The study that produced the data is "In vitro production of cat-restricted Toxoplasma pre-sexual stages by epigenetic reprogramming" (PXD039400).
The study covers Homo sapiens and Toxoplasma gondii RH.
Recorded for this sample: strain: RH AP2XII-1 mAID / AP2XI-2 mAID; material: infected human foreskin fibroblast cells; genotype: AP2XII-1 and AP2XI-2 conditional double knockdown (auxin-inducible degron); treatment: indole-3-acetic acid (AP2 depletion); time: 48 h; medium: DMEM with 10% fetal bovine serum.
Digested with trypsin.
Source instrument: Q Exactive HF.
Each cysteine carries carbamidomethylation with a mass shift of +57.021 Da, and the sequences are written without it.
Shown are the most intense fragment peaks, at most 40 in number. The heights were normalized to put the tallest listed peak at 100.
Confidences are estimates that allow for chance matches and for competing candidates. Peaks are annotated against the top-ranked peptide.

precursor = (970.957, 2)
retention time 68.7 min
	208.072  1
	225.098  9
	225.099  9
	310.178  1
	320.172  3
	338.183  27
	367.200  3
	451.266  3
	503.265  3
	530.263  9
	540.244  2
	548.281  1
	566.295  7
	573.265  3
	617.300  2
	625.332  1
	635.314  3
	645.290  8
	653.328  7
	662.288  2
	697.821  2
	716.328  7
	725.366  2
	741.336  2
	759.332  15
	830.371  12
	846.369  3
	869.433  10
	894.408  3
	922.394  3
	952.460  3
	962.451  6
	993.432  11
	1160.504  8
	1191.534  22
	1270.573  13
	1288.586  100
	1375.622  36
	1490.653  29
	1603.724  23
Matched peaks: 310.178 = y(2), 367.200 = y(3), 530.263 = y(4), 645.290 = y(5), 716.328 = y(6), 830.371 = y(7), 993.432 = y(8), 1191.534 = y(10), 1288.586 = y(11), 1375.622 = y(12), 1490.653 = y(13), 1603.724 = y(14), 225.098 = b(2), 338.183 = b(3), 451.266 = b(4), 566.295 = b(5), 653.328 = b(6), 1270.573 = y(11)-18, 320.172 = b(3)-18, 548.281 = b(5)-18, 635.314 = b(6)-18, 697.821 = b(13)-17^2, 625.332 = a(6), 962.451 = precursor-17^2, 573.265 = internal PPTYN
What it could be:
- SHLIDSPPTYNADYGYK: very strong, 99%
Modifications: none
Elemental formula: C88H125N21O29
Monoisotopic mass: 1939.8952 Da
Explained intensity: 83%
Protein match: Prostaglandin G/H synthase 2 (PTGS2, P35354)
Residues: 107-123
Observed mass: 1939.899 Da